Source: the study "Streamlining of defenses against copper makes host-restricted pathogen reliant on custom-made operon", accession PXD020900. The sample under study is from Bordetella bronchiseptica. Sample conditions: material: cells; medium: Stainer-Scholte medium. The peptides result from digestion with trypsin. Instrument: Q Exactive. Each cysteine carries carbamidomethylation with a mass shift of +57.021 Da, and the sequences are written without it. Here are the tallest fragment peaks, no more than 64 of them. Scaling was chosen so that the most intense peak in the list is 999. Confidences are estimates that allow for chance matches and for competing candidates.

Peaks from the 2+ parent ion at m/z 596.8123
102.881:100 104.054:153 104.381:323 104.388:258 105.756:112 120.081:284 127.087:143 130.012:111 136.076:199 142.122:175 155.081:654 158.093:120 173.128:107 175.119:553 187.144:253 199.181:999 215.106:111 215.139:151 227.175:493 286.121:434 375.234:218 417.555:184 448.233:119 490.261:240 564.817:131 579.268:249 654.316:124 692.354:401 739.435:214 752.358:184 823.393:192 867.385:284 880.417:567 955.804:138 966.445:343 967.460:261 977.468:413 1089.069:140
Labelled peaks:
120.081 immonium F
158.093 y1-NH3+
175.119 y1+
199.181 a2+
227.175 b2+
375.234 y3+
490.261 y4+
752.358 y6+
867.385 y7+
966.445 y8+
Plausible peptides:
* LLVDFDDSIR, 99%
Monoisotopic mass: 1191.6136 Da; Precursor error: -2.9 ppm; Matched intensity: 37%; Bond coverage: 6 of 9; Protein's organism: Bordetella bronchiseptica
Probable co-eluting peptide: ITPGMLMAAMR (2+, m/z 596.31): b2+ 215.139, y4+ 448.233, y6+ 692.354, y7+ 823.393, y8+ 880.417, y9+ 977.468